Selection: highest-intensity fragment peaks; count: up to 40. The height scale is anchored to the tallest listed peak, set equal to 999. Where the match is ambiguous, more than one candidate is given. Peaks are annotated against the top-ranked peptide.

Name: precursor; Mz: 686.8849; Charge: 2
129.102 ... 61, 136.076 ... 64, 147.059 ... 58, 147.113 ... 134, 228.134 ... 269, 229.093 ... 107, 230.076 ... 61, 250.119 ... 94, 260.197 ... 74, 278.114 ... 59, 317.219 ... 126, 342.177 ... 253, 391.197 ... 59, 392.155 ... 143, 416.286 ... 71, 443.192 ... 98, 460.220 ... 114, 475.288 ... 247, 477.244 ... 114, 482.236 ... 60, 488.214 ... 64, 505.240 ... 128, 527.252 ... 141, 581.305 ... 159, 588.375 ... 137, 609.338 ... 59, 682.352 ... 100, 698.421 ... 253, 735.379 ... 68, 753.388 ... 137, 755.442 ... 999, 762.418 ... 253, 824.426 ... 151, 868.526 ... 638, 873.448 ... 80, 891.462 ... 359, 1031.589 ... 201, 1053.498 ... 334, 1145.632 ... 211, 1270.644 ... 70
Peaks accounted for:
m/z 147.113: y1 +K
m/z 260.197: y2 +I
m/z 317.219: y3 +G
m/z 416.286: y4 +V
m/z 698.421: y7 +PNA
m/z 755.442: y8 +G
m/z 868.526: y9 +L
m/z 1031.589: y10 +Y
m/z 1145.632: y11 +N
m/z 228.134: b2 +IN
m/z 342.177: b3 +N
m/z 505.240: b4 +Y
m/z 129.102: y1-H2O
m/z 488.214: b4-NH3
m/z 477.244: a4
m/z 229.093: int NN
m/z 250.119: int NY-CO
m/z 278.114: int NY
m/z 391.197: int NYL
m/z 392.155: int NNY
m/z 136.076: Y immonium
Candidate: INNYLGPNAVGIK
Match confidence: 0.99
Molecular formula: C62H101N17O18
Theoretical neutral mass: 1371.7510 Da
Error: +3.1 ppm
Share of listed intensity explained: 61%
Cleavages seen: 9 of 12
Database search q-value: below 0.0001
Order not shown by the fragments: I1-N2, P7-A9

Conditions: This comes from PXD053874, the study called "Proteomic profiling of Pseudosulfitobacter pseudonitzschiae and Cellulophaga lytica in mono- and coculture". Organisms in this study: Cellulophaga lytica and Pseudosulfitobacter pseudonitzschiae. Recorded for this sample: material: cells from agar colonies; medium: RMAR agar (1.2% agar). Peptides were produced with trypsin as the protease. These are HCD spectra acquired on Orbitrap Exploris 480.